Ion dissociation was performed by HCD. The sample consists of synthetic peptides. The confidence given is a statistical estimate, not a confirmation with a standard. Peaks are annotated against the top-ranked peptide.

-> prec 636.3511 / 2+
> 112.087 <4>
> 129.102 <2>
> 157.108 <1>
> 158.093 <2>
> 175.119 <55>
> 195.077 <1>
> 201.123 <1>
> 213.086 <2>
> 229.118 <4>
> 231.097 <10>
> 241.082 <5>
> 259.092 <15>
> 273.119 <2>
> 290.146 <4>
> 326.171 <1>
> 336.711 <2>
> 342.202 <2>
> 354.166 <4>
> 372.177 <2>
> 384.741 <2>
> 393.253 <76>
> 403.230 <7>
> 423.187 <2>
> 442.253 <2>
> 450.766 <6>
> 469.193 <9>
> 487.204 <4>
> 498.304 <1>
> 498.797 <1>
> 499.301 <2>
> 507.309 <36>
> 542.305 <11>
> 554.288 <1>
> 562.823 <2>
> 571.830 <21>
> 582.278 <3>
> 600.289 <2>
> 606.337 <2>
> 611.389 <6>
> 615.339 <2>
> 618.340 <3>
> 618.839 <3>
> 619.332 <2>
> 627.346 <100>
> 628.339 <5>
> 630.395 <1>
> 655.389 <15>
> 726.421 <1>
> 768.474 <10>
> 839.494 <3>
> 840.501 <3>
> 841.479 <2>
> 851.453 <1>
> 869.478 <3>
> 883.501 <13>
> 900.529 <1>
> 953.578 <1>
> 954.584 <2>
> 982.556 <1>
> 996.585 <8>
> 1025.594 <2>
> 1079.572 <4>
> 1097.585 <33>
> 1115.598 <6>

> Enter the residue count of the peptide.
It contains 10 residues.

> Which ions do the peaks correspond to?
175.119 = y1+ +R | 290.146 = y2+ +D | 403.230 = y3+ +I | 336.711 = y5++ +LR | 393.253 = y6++ +L | 900.529 = y7+ +D | 450.766 = y7++ | 507.309 = y8++ +L | 571.830 = y9++ +E | 259.092 = b2+ +EE | 372.177 = b3+ +L | 487.204 = b4+ +D | 600.289 = b5+ +L | 869.478 = b7+ +LR | 982.556 = b8+ +I | 1097.585 = b9+ +D | 157.108 = y1-H2O+ | 158.093 = y1-NH3+ | 273.119 = y2-NH3+ | 542.305 = y4-NH3+ | 655.389 = y5-NH3+ | 768.474 = y6-NH3+ | 384.741 = y6-NH3++ | 883.501 = y7-NH3+ | 442.253 = y7-NH3++ | 996.585 = y8-NH3+ | 498.304 = y8-H2O++ | 498.797 = y8-NH3++ | 562.823 = y9-H2O++ | 241.082 = b2-H2O+ | 354.166 = b3-H2O+ | 469.193 = b4-H2O+ | 582.278 = b5-H2O+ | 1079.572 = b9-H2O+ | 231.097 = a2+ | 841.479 = a7+ | 627.346 = prec-H2O++ | 201.123 = internal-LD-CO | 229.118 = internal-LD | 342.202 = internal-LDL | 112.087 = imm(R-NH3)

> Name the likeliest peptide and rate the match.
1. EELDLLRIDR (99%)

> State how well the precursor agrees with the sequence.
Computed m/z 636.3513, giving -0.4 ppm error.

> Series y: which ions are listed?
y1, y2, y3, y5, y6, y7, y8 and y9.

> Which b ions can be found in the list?
b2, b3, b4, b5, b7, b8 and b9.